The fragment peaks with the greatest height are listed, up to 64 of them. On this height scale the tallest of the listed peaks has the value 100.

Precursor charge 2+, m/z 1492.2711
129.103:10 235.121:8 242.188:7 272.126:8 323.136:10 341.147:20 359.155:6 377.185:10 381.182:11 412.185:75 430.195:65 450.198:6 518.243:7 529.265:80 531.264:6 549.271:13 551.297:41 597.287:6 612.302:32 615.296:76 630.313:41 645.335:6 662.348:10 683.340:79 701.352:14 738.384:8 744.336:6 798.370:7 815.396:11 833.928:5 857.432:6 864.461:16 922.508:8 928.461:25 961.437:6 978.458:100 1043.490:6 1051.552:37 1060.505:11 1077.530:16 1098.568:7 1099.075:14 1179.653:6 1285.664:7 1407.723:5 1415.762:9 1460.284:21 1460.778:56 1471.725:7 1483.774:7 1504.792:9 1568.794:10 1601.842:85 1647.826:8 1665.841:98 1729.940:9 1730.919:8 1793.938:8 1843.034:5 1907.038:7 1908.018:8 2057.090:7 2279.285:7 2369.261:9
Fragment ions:
ion	m/z
y_3	381.182
y_4	518.243
y_5	615.296
y_6	744.336
y_7	857.432
y_8	928.461
y_9	1043.490
y_13	1471.725
y_14	1568.794
y_15	1665.841
y_16	1793.938
y_17	1907.038
b_3	272.126
b_4	359.155
b_5	430.195
b_6	529.265
b_7	630.313
b_8	701.352
b_9	815.396
b_10	978.458
b_11	1077.530
b_14	1415.762
b_23	2369.261
y_1-H2O	129.103
y_5-CH4SO	551.297
y_5-H2O	597.287
y_8-CH4SO	864.461
y_14-CH4SO	1504.792
y_15-CH4SO	1601.842
y_15-H2O	1647.826
y_16-CH4SO	1729.940
y_17-CH4SO	1843.034
b_4-H2O	341.147
b_5-H2O	412.185
b_7-H2O	612.302
b_8-H2O	683.340
b_9-NH3	798.370
b_10-NH3	961.437
b_11-NH3	1060.505
precursor-CH4SO 2+	1460.284
precursor-NH3 2+	1483.774
internal PH	235.121
internal LK	242.188
internal NYV	377.185
internal TANY	450.198
precursor-CH4SO 2+ 13C	1460.778
Sequence: [Acetyl]-AASSAVTANYVLKPPPFALDALEPHM[Oxidation]SK
Match probability: 99%
Elemental formula: C135H211N33O41S
Calculated mass: 2982.5161 Da
Precursor mass error: +3.9 ppm
Share of listed intensity explained: 87%
Bond coverage: 20 of 27
Precursor neutral mass: 2982.528 Da

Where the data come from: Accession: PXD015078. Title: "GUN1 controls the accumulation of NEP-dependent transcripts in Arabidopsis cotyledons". Taxon: Arabidopsis thaliana. Soluble proteins from ground 6 DAS seedlings in HEPES buffer, short SDS-PAGE, in-gel trypsin digestion; nanoLC on a 40 cm C18 column, 60 min gradient, Q Exactive HF DDA (top 30). Recorded for this sample: strain: Col-0; genotype: wild type; material: seedlings (cotyledons); treatment: lincomycin; time: 6 days after sowing; extract: soluble protein fraction. The proteins were cleaved with trypsin.